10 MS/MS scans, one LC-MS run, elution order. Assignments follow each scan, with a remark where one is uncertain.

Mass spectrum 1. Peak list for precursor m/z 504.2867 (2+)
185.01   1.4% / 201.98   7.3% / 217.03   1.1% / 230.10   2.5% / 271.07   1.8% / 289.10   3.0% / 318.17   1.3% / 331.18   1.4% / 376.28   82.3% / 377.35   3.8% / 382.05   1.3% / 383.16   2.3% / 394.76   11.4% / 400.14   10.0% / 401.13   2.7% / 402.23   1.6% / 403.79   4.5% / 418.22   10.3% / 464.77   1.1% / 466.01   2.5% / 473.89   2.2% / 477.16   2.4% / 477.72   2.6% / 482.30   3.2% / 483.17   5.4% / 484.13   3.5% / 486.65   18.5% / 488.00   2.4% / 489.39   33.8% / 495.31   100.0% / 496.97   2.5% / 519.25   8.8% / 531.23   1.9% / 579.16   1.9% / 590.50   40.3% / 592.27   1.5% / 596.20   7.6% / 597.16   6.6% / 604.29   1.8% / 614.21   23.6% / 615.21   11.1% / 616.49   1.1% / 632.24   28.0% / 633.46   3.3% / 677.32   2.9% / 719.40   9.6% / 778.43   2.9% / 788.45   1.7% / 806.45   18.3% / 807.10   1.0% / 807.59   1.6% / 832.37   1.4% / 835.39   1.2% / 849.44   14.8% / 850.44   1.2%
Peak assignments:
y1 +K[TMT6plex] 376.28
y2 +I 489.39
y3 +T 590.50
y4 +E 719.40
y5 +S 806.45
y5++ 403.79
b2 +SN 201.98
b3 +S 289.10
b4 +E 418.22
b5 +T 519.25
b6 +I 632.24
y5-H2O++ 394.76
b4-H2O 400.14
b6-H2O 614.21
parent-H2O++ 495.31
y1 M+1 377.35
ID: SNSETIK[TMT6plex]
Probability correct: 99%
Modifications: a TMT 6/10/11-plex tag on K7
Precursor mass error: +9.0 ppm
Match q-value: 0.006
Source protein: Large ribosomal subunit protein uL24 (rplX, P60625)
Organism: Escherichia coli

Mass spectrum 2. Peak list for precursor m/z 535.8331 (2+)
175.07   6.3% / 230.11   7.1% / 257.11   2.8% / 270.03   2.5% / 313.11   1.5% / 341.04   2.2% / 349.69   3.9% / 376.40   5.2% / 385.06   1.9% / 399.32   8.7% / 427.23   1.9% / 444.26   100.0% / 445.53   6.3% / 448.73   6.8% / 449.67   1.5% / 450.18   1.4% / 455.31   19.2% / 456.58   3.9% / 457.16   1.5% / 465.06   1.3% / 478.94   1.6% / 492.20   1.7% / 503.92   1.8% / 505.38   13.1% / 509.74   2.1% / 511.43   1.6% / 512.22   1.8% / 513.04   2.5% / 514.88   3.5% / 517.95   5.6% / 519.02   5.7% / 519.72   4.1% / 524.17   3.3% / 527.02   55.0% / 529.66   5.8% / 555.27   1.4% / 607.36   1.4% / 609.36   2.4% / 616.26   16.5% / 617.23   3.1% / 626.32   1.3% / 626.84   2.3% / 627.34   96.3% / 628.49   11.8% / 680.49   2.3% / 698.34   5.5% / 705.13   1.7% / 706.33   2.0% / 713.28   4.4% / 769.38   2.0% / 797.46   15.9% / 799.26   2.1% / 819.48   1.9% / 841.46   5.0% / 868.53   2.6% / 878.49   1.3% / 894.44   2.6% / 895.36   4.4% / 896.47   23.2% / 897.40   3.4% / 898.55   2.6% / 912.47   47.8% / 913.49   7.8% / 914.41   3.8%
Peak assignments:
y1 +R 175.07
y4 +AVV 444.26
y6 +GD 616.26
y7 +P 713.28
b2 +K[TMT6plex]P 455.31
b4 +GD 627.34
b5 +A 698.34
b6 +V 797.46
b6++ 399.32
b7 +V 896.47
y2-NH3 257.11
b4-H2O 609.36
a7 868.53
parent-H2O++ 527.02
y6 M+1 617.23
b4 M+1 628.49
b7 M+1 897.40
ID: K[TMT6plex]PGDAVVR
Probability correct: 90%
Modifications: a TMT 6/10/11-plex tag on K1
Precursor mass error: +6.5 ppm
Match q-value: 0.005
Source protein: Dihydrolipoyllysine-residue succinyltransferase component of 2-oxoglutarate dehydrogenase complex (sucB, P0AFG7)
Organism: Escherichia coli

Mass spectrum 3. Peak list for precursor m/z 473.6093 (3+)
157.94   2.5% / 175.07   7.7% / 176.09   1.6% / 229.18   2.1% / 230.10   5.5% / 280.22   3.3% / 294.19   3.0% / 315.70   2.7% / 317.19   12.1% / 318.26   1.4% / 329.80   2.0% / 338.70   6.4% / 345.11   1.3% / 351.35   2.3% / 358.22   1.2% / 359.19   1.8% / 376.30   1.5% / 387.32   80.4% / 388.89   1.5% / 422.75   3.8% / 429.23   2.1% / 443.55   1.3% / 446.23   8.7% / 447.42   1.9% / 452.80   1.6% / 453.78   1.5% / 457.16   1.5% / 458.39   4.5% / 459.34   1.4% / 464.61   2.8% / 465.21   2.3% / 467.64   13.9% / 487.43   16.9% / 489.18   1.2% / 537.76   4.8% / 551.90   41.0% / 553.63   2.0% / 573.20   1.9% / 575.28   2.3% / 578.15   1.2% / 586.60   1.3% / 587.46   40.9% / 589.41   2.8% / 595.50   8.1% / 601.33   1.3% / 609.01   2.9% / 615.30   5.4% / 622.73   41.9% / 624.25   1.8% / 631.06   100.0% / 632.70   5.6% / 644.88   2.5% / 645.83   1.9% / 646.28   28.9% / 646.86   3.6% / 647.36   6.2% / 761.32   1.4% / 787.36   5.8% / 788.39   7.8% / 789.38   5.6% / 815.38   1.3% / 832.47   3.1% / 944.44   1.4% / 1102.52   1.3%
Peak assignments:
y1 +R 175.07
y3 +AA 317.19
y4 +E 446.23
y5 +E 575.28
y6 +A 646.28
y7 +D 761.32
y8 +A 832.47
b1++ +[TMT6plex]-K[TMT6plex] 294.19
b2++ +A 329.80
b3++ +D 387.32
b4++ +A 422.75
b5++ +E 487.43
b6++ +E 551.90
b8++ +AA 622.73
y2-NH3 229.18
y4-NH3 429.23
b1 or b7++ 587.46
parent-H2O+++ 467.64
y4 M+1 447.42
ID: [TMT6plex]-K[TMT6plex]ADAEEAAR
Probability correct: 99%
Modifications: a TMT 6/10/11-plex tag on the N-terminus and a TMT 6/10/11-plex tag on K1
Precursor mass error: +9.1 ppm
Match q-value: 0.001
Source protein: Glycine--tRNA ligase beta subunit (glyS, P67031)
Organism: Escherichia coli

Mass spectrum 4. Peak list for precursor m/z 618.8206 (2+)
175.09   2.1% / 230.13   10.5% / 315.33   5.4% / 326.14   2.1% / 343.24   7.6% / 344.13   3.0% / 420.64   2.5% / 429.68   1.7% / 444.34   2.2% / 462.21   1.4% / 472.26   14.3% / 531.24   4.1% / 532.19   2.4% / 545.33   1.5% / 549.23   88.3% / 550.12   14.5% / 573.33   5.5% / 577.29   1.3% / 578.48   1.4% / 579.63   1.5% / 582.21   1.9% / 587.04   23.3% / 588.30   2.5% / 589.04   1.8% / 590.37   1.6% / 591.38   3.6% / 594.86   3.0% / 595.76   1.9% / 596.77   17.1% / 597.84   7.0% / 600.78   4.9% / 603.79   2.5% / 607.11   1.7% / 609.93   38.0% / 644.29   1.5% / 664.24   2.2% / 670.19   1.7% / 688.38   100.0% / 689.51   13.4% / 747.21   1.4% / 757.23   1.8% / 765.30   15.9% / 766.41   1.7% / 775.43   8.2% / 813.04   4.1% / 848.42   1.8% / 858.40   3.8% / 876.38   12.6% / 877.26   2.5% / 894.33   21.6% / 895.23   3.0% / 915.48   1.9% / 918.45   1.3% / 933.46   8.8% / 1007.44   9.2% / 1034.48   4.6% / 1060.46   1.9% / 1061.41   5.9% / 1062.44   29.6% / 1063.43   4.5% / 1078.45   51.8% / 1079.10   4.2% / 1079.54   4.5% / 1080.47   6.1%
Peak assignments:
y1 +R 175.09
y5 549.23
y6 +D 664.24
y7 +T 765.30
y8 +E 894.33
b1 +[TMT6plex]-I 343.24
b2 +E 472.26
b3 +T 573.33
b4 +D 688.38
b5 +S 775.43
b6 +T 876.38
b7 +G 933.46
b8 +E 1062.44
y5-H2O 531.24
b6-H2O 858.40
b7-H2O 915.48
a1 315.33
a3 545.33
a8 1034.48
parent-H2O++ 609.93
y5 M+1 550.12
b4 M+1 689.51
y7 M+1 766.41
y8 M+1 895.23
b8 M+1 1063.43
ID: [TMT6plex]-IETDSTGER
Probability correct: 99%
Modifications: a TMT 6/10/11-plex tag on the N-terminus
Precursor mass error: +5.7 ppm
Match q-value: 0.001
Source protein: 2-dehydro-3-deoxygluconokinase (kdgK, P37647)
Organism: Escherichia coli

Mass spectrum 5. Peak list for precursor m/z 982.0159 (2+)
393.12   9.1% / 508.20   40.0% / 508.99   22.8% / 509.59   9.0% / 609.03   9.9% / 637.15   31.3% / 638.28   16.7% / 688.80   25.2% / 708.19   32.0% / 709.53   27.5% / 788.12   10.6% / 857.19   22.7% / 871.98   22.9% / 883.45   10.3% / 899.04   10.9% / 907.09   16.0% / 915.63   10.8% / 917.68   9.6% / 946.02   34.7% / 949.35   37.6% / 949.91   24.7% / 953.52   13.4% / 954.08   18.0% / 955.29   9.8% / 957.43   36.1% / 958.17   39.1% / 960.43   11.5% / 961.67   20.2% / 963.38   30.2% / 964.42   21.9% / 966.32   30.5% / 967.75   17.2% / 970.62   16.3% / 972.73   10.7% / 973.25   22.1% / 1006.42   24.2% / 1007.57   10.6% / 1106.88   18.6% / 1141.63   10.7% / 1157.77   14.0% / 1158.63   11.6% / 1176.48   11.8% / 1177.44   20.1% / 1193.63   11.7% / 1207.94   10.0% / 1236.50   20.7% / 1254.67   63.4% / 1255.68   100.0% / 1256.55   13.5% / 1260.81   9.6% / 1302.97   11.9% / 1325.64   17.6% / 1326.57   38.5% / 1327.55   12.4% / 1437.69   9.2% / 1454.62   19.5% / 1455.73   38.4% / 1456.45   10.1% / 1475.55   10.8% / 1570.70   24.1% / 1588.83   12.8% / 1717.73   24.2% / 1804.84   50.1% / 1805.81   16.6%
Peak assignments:
y12 1255.68
y13 +A 1326.57
y14 +E 1455.73
y15 +D 1570.70
b1 +[TMT6plex]-Y 393.12
b2 +D 508.20
b3 +E 637.15
b4 +A 708.19
b9 1177.44
b12 +QAV 1475.55
b13 +I 1588.83
b14 +E 1717.73
parent-H2O++ 972.73
b3 M+1 638.28
y12 M+1 1256.55
y13 M+1 1327.55
ID: [TMT6plex]-YDEAPSN[Deamidated]VAQAVIEAR
Probability correct: 65%
Lower-ranked matches: [TMT6plex]-YDEAPSNVAQ[Deamidated]AVIEAR (10%)

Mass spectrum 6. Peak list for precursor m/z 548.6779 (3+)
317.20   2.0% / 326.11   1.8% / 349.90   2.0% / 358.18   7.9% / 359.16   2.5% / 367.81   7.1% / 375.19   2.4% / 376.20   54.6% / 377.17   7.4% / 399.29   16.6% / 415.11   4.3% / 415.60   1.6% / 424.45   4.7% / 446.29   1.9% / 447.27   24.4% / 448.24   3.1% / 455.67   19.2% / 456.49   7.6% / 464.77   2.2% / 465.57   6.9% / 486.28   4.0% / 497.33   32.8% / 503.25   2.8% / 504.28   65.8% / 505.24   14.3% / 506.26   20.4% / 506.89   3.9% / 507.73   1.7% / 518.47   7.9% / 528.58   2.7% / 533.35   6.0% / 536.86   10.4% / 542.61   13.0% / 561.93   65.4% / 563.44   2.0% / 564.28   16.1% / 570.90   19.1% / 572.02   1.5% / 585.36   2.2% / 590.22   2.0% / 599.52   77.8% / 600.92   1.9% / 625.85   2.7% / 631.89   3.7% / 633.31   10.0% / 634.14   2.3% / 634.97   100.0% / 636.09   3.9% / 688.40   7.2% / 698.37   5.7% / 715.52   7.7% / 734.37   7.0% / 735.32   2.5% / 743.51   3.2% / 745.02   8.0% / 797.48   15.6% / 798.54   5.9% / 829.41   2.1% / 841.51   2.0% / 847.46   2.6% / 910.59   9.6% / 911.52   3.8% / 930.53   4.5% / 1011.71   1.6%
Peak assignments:
y1 +K[TMT6plex] 376.20
y2 +A 447.27
y3 +G 504.28
y4 +E 633.31
y5 +T 734.37
y6 +L 847.46
y6++ 424.45
b4 585.36
b5 +L 698.37
b6 +V 797.48
b6++ 399.29
b7 +L 910.59
b7++ 455.67
b8++ +T 506.26
b9++ +E 570.90
b10++ +G 599.52
b11++ +A 634.97
y1-H2O 358.18
y3-H2O 486.28
y6-H2O 829.41
b8-H2O++ 497.33
b9-H2O++ 561.93
parent-H2O+++ 542.61
y1 M+1 377.17
y2 M+1 448.24
y3 M+1 505.24
y4 M+1 634.14
y5 M+1 735.32
b6 M+1 798.54
b7 M+1 911.52
ID: [TMT6plex]-LGANLVLTEGAK[TMT6plex]
Probability correct: 99%
Modifications: a TMT 6/10/11-plex tag on the N-terminus and a TMT 6/10/11-plex tag on K12
Precursor mass error: +5.8 ppm
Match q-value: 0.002
Source protein: Cysteine synthase A (cysK, P0ABK6)
Organism: Escherichia coli

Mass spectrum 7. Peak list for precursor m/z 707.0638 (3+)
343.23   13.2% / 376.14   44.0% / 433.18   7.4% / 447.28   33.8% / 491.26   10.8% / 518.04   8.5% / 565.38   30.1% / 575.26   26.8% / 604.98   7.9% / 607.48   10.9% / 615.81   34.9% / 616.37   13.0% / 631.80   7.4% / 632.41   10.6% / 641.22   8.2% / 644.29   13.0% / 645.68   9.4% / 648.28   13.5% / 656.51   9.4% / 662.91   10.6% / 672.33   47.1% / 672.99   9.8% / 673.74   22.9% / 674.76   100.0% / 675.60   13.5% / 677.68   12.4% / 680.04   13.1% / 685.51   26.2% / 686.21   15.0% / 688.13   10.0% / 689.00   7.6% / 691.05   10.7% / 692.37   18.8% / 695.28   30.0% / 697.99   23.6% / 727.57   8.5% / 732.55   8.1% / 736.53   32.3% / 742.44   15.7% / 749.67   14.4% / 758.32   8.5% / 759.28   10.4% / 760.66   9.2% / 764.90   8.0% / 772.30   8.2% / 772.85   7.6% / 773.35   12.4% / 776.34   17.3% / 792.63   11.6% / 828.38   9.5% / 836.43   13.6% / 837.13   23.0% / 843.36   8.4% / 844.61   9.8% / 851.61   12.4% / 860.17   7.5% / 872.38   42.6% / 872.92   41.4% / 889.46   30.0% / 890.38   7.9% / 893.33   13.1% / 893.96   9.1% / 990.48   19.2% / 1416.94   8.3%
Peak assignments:
y1 +K[TMT6plex] 376.14
y2 +A 447.28
y3 +Q 575.26
y9++ 565.38
y10++ +T 615.81
y11++ +L 672.33
y13++ +GA 736.53
y15++ +SL 836.43
y16++ +N 893.33
b6 648.28
b8 +GA 776.34
b9 +L 889.46
b10 +T 990.48
b16++ 773.35
b17++ +Q 837.13
b18++ +A 872.38
b8-H2O 758.32
b8-NH3 759.28
b9 M+1 890.38
ID: GYINSLGALTGGQALQQAK[TMT6plex]
Probability correct: 99%
Modifications: a TMT 6/10/11-plex tag on K19
Precursor mass error: +2.8 ppm
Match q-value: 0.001
Source protein: Isocitrate lyase (aceA, P0A9G6)
Organism: Escherichia coli

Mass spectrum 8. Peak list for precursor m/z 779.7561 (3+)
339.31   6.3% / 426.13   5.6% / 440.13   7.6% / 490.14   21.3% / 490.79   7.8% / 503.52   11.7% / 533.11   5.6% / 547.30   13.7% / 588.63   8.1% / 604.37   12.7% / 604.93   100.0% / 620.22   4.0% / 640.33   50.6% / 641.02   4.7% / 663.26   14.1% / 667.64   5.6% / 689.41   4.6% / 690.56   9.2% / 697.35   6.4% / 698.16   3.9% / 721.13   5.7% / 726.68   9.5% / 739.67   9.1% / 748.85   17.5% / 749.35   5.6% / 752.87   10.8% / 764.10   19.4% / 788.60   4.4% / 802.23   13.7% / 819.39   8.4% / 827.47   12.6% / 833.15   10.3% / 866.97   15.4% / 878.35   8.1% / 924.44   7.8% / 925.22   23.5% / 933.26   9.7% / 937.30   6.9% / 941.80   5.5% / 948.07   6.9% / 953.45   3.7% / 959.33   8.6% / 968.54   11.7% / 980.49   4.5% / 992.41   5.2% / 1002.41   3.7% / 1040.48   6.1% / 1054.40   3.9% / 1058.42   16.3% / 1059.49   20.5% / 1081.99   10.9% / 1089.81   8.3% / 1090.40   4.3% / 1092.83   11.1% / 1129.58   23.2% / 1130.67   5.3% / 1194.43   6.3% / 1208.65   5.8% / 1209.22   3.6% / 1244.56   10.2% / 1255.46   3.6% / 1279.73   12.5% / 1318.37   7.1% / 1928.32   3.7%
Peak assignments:
y4 490.14
y7 +IDD 833.15
y9 +PQ 1058.42
y10 +A 1129.58
y11 +D 1244.56
b3++ +[TMT6plex]-K[TMT6plex]YE 440.13
b4 +T 980.49
b4++ 490.79
b5++ +I 547.30
b6 +D 1208.65
b7 +A 1279.73
b7++ 640.33
b9++ +PQ 752.87
b12++ +IDD 924.44
b15++ +LMA 1081.99
y9-H2O 1040.48
b6++ or y5 604.93
b11++ or y15-H2O++ 866.97
y10 M+1 1130.67
ID: [TMT6plex]-K[TMT6plex]YETIDAPQIDDLMAR
Probability correct: 99%
Modifications: a TMT 6/10/11-plex tag on the N-terminus and a TMT 6/10/11-plex tag on K1
Precursor mass error: +0.6 ppm
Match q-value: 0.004
Source protein: ATP-dependent zinc metalloprotease FtsH (ftsH, Q8X9L0)
Organism: Escherichia coli

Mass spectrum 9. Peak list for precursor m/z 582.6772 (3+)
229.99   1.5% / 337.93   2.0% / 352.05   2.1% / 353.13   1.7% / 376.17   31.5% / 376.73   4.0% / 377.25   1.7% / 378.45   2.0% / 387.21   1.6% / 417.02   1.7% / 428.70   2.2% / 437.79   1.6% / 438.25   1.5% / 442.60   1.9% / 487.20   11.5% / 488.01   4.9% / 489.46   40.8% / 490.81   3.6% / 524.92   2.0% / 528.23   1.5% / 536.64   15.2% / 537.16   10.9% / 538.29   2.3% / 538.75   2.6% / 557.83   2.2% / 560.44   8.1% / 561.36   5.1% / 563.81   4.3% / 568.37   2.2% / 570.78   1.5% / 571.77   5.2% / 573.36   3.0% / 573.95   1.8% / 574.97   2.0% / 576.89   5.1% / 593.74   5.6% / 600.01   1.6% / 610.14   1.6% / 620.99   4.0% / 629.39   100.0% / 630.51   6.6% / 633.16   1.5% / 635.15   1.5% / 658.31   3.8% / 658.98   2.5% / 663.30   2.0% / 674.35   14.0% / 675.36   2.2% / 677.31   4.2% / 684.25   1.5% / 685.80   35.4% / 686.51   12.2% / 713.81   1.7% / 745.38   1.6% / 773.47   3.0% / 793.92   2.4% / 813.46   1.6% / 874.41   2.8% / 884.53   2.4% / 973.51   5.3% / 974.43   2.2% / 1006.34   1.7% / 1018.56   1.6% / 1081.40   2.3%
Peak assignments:
y1 +K[TMT6plex] 376.17
y2 +L 489.46
y3 +A 560.44
y4 +N 674.35
y5 +V 773.47
b4 658.31
b6 +SE 874.41
b7 +V 973.51
b7++ 487.20
b8++ +V 536.64
b9++ +N 593.74
b10++ +A 629.39
b11++ +L 685.80
y4 M+1 675.36
b7 M+1 974.43
ID: [TMT6plex]-EEAVSEVVNALK[TMT6plex]
Probability correct: 99%
Modifications: a TMT 6/10/11-plex tag on the N-terminus and a TMT 6/10/11-plex tag on K12
Precursor mass error: +6.9 ppm
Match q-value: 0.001
Source protein: Energy-dependent translational throttle protein EttA (ettA, P0A9W4)
Organism: Escherichia coli

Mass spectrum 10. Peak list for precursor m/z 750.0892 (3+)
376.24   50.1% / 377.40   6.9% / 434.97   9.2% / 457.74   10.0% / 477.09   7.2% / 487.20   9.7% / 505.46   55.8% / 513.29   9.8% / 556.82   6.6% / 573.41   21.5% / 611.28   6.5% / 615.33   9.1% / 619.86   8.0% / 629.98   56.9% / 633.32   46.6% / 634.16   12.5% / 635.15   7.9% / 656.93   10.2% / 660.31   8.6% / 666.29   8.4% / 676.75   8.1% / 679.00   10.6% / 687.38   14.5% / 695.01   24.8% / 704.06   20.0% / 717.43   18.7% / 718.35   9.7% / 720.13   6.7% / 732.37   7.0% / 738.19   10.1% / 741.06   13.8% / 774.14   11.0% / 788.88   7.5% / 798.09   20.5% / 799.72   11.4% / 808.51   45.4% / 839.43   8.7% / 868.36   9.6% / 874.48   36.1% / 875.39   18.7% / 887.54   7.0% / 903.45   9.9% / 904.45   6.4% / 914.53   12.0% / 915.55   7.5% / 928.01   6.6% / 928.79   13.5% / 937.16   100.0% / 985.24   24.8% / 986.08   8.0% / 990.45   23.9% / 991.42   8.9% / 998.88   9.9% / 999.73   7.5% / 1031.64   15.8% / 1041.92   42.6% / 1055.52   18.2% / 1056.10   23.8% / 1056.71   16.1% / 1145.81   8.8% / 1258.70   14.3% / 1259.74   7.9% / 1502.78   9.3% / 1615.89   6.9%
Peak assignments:
y1 +K[TMT6plex] 376.24
y2 +E 505.46
y3 +Q 633.32
y6 +DEL 990.45
y12++ 868.36
b3 +[TMT6plex]-LAV 513.29
b5 +GF 717.43
b6 +W 903.45
b7 +Q 1031.64
b8++ +N 573.41
b9 +L 1258.70
b9++ 629.98
b10++ +D 687.38
b11 +E 1502.78
b12 +L 1615.89
b12++ 808.51
b14++ +QE 937.16
y3-H2O 615.33
b14-H2O++ 928.01
y1 M+1 377.40
y3 M+1 634.16
b5 M+1 718.35
b6 M+1 904.45
y6 M+1 991.42
b9 M+1 1259.74
ID: [TMT6plex]-LAVGFWQNLDELQEK[TMT6plex]
Probability correct: 99%
Modifications: a TMT 6/10/11-plex tag on the N-terminus and a TMT 6/10/11-plex tag on K15
Precursor mass error: +6.8 ppm
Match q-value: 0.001
Source protein: Glycerol kinase (glpK, P0A6F4)
Organism: Escherichia coli

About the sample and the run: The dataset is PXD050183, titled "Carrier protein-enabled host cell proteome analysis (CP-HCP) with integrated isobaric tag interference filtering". The sample was obtained from Escherichia coli. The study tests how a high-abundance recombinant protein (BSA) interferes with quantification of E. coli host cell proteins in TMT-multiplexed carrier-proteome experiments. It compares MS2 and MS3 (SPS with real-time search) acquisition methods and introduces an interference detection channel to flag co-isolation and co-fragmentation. Sample conditions: strain: DH5-alpha; material: cell lysate digest; medium: LB broth. Cleaved with trypsin. Tandem mass spectra were obtained on Orbitrap Fusion by means of CID fragmentation. Fragment tolerance: 0.5 m/z.